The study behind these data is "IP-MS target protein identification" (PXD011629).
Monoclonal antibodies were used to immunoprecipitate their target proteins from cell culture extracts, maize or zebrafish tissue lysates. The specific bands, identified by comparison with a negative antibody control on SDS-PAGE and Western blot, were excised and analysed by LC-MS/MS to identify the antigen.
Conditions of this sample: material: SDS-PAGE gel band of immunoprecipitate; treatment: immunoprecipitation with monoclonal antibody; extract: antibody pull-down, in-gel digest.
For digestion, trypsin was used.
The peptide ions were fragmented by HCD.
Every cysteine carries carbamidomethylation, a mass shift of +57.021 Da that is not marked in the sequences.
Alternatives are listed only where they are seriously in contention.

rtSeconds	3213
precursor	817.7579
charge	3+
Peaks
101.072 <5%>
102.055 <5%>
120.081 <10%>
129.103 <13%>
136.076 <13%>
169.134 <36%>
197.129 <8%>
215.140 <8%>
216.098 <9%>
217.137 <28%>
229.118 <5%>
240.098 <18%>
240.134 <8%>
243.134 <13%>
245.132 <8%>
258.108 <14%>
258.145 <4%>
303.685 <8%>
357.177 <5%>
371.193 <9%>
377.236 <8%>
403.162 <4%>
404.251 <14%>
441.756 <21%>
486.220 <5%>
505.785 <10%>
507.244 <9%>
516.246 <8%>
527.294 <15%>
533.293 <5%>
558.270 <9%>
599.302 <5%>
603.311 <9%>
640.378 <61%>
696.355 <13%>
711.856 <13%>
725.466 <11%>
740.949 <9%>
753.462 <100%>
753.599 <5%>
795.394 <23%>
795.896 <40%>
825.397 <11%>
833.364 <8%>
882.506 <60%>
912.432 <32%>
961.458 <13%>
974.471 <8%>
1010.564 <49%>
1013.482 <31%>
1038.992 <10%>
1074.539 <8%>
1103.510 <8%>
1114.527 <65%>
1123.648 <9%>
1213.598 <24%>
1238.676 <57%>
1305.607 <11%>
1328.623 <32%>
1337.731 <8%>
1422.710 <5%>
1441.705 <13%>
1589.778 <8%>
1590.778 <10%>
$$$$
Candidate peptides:
- RIQEIIEQLDVTTSEYEKEK, near certain
Modified residues: none; Calculated mass: 2450.2540 Da; Share of listed intensity explained: 70%; Species: Homo sapiens; Observed mass: 2450.252 Da; Order taken from the database: R1-E4, K18-K20
Peaks accounted for: 404.25 y3 +KEK, 533.29 y4 +E, 696.36 y5 +Y, 825.40 y6 +E, 912.43 y7 +S, 1013.48 y8 +T, 507.24 y8^2+, 1114.53 y9 +T, 1213.60 y10 +V, 1328.62 y11 +D, 1441.71 y12 +L, 527.29 b4, 640.38 b5 +I, 753.46 b6 +I, 377.24 b6^2+, 882.51 b7 +E, 441.76 b7^2+, 1010.56 b8 +Q, 505.79 b8^2+, 1123.65 b9 +L, 1238.68 b10 +D, 1337.73 b11 +V, 129.10 y1-H2O, 258.15 y2-H2O, 725.47 a6, 215.14 int. EI-CO, 229.12 int. LD, 240.10 int. QE-H2O, 243.13 int. EI, 258.11 int. QE, 357.18 int. QLD, 371.19 int. IQE, 486.22 int. EQLD, 101.07 immonium Q, 102.06 immonium E, 136.08 immonium Y